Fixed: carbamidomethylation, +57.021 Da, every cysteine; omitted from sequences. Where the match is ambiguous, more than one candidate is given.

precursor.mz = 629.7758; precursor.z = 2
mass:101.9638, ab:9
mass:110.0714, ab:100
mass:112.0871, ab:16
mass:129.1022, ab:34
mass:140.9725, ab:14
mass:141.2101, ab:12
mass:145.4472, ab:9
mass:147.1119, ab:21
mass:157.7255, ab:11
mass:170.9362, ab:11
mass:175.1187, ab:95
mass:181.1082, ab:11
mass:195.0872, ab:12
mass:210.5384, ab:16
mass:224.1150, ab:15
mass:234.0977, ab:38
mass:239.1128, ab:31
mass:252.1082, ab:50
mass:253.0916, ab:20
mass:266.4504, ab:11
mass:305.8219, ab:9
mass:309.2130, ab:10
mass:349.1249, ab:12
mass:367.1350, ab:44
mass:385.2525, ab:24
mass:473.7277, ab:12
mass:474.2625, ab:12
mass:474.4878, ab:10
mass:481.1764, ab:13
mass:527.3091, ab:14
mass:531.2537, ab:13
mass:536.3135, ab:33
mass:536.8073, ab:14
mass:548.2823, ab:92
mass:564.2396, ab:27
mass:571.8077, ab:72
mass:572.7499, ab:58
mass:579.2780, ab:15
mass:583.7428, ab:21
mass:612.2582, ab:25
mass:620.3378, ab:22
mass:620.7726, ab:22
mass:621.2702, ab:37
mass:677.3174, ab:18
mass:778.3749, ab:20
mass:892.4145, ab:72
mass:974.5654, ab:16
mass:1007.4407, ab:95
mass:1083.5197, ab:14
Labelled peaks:
- 175.1187: y1
- 548.2823: y4
- 677.3174: y5
- 778.3749: y6
- 892.4145: y7
- 1007.4407: y8
- 572.7499: y9++
- 252.1082: b3
- 367.1350: b4
- 481.1764: b5
- 531.2537: y4-NH3
- 564.2396: y9-NH3++
- 234.0977: b3-H2O
- 349.1249: b4-H2O
- 224.1150: a3
- 620.7726: p-H2O++
- 195.0872: internal-GH
- 253.0916: internal-HD
- 110.0714: immonium H
- 112.0871: immonium R-NH3
ID: GGHDNTEPFER (99%)
Modifications: none
Monoisotopic mass: 1257.5374 Da
Mass error: -0.3 ppm
Matched intensity: 60%
Backbone bonds with an ion: 7 of 10
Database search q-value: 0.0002
Measured neutral mass: 1257.537 Da

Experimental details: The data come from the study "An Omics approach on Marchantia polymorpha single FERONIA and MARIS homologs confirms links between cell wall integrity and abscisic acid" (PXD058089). The sample comes from Marchantia polymorpha. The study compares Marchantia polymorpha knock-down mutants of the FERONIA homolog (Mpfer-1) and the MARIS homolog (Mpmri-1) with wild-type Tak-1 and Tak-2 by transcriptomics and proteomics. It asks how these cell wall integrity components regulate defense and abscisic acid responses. Proteins were digested with trypsin. MS2 spectra: HCD, acquired on Q Exactive Plus.